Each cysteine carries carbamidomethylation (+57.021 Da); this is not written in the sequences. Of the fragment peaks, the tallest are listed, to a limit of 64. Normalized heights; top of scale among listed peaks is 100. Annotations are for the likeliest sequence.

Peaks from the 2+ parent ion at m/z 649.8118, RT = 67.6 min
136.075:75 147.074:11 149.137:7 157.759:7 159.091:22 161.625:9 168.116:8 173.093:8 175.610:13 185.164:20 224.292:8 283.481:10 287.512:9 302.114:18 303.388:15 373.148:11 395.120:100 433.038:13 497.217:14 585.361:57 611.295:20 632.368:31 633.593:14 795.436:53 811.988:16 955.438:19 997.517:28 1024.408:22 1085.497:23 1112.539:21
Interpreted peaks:
632.37 y(6)
795.44 y(7) +Y
997.52 y(9) +AM
1112.54 y(10) +D
302.11 b(2) +WD
373.15 b(3) +A
136.08 imm. Y
159.09 imm. W
Proposed sequence: WDAMYSLISGR
P(correct): 99%
Monoisotopic mass: 1297.6125 Da | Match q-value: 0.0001 | Protein: Putative alpha-actinin (A0A3Q0KE94) | Position in protein: 610-620 | Observed mass: 1297.609 Da

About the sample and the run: The sample was obtained from Schistosoma mansoni. Recorded for this sample: material: esophageal fragment of adult worm; time: adult, 45 days after mouse infection. Peptides were produced with trypsin as the protease. Spectrometer: Q Exactive HF.